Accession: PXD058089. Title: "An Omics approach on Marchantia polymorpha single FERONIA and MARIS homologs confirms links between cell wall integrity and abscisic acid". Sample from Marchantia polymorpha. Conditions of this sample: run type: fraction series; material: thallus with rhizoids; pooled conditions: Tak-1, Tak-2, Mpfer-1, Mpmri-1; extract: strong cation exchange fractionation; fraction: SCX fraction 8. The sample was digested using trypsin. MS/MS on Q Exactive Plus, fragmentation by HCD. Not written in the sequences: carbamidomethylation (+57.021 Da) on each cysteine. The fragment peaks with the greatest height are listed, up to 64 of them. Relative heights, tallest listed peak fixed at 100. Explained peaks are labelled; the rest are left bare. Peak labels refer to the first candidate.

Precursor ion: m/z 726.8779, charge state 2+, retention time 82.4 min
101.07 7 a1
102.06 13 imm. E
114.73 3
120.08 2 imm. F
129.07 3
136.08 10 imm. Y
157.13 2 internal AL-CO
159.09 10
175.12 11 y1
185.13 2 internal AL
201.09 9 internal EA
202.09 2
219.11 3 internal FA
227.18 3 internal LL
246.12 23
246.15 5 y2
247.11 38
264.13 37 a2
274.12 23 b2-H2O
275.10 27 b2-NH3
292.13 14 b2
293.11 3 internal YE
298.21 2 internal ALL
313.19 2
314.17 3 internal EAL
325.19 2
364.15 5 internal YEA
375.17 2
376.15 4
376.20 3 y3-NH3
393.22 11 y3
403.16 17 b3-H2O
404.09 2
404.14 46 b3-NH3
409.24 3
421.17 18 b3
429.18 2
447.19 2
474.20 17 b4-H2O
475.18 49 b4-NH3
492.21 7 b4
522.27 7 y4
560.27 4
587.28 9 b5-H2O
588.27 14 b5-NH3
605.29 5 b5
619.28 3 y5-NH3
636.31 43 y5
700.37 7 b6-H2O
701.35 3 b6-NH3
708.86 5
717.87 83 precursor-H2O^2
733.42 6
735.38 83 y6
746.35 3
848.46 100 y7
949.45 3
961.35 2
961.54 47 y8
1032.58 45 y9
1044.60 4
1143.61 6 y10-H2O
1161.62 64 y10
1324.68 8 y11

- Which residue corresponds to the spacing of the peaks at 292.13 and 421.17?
  The residue matching the gap of 129.04 is glutamate (E), residue mass 129.04.

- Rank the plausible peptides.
  QYEALLVNEFAR
ID confidence: firm, 99%
Competing matches: none in contention

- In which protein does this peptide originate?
  GDSL esterase/lipase (Mp_1g06380, A0AAF6AM57), residues 201 to 212 (other genes whose proteins hold it: 1).

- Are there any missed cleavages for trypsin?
  No missed cleavages.

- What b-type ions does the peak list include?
  b2, b3, b4 and b5.

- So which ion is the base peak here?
  The peak at m/z 848.46 is the ion y7, which here means the last 7 residues (LVNEFAR), charge 1+.